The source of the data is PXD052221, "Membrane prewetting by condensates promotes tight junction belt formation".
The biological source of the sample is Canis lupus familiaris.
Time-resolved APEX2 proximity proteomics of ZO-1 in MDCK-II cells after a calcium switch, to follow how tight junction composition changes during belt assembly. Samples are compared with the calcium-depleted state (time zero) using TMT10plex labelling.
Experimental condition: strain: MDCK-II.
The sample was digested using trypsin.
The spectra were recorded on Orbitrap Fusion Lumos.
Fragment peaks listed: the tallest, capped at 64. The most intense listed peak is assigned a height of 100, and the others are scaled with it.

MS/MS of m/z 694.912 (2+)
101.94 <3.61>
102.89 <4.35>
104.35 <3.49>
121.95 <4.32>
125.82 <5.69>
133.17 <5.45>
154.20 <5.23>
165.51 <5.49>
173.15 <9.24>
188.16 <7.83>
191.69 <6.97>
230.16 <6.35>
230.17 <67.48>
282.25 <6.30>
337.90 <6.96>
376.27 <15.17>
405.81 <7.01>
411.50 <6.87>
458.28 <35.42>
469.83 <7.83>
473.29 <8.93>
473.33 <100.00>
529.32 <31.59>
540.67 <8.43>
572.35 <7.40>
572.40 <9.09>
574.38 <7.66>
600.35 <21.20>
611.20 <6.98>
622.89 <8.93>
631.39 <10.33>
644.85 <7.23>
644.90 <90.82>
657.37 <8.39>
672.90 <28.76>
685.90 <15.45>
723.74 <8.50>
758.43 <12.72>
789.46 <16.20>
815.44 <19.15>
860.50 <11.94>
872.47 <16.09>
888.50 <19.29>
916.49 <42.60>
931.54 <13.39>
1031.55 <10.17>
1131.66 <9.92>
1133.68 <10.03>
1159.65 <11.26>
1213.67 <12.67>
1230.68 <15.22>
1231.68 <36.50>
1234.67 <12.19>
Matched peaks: 230.17: tag ion, 376.27: y1, 458.28: b1, 473.33: y2, 529.32: b2, 574.38: y3, 600.35: b3, 631.39: y4, 657.37: b4, 685.90: parent-18^2+, 758.43: b5, 789.46: y6, 815.44: b6, 860.50: y7, 888.50: a7, 916.49: b7, 931.54: y8
Proposed peptides:
1) (+229.16)-K(+100.02)AAGTGTPK(+229.16) | 0.90
Mods: a TMT 6/10/11-plex tag on the N-terminus, succinylation on K1 and a TMT 6/10/11-plex tag on K9 | Bonds covered: 8 of 8 | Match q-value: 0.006 | Residues whose order the peaks leave open: none